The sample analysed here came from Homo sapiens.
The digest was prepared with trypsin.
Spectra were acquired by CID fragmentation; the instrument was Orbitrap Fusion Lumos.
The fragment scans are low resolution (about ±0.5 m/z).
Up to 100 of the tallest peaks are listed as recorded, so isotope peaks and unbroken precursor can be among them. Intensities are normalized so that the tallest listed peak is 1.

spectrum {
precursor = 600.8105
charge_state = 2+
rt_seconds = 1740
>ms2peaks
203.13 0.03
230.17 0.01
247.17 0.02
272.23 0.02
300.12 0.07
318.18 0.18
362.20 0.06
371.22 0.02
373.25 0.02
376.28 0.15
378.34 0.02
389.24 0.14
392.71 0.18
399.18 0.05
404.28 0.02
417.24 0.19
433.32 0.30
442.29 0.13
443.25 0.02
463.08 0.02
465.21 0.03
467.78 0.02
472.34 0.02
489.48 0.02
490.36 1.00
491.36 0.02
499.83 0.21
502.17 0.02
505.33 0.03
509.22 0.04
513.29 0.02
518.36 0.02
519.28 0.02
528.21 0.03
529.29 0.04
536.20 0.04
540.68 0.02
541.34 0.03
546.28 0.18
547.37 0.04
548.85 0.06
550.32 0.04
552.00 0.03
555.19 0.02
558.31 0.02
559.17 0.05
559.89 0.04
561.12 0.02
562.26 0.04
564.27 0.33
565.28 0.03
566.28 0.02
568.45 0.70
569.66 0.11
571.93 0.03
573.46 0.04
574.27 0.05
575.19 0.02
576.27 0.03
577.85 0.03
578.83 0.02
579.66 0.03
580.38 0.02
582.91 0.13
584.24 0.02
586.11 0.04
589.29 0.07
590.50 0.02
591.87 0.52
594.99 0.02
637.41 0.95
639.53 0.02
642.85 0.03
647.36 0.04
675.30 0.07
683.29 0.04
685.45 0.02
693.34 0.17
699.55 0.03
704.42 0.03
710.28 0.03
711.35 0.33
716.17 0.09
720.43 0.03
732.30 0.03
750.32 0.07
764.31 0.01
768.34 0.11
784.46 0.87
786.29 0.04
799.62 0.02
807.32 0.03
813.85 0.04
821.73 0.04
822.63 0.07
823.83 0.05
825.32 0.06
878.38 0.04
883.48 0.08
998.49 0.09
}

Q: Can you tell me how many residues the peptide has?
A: The peptide has 9 residues.

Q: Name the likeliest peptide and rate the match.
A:
- TTDVM(ox)FGGK(tmt)	secure, 99%

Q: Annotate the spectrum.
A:
490.36 y_3
637.41 y_4
784.46 y_5
591.87 p-H2O^2
564.27 b_5
711.35 b_6
433.32 y_2
499.83 y_7^2
417.24 b_4
546.28 b_5-H2O
318.18 b_3
392.71 y_5^2
693.34 b_6-H2O
376.28 y_1
389.24 a_4
442.29 y_6^2
768.34 b_7
998.49 y_7
883.48 y_6
300.12 b_3-H2O
750.32 b_7-H2O
825.32 b_8
399.18 b_4-H2O
683.29 a_6
547.37 b_5-H2O 13C
565.28 b_5 13C
807.32 b_8-H2O
203.13 b_2
491.36 y_3 13C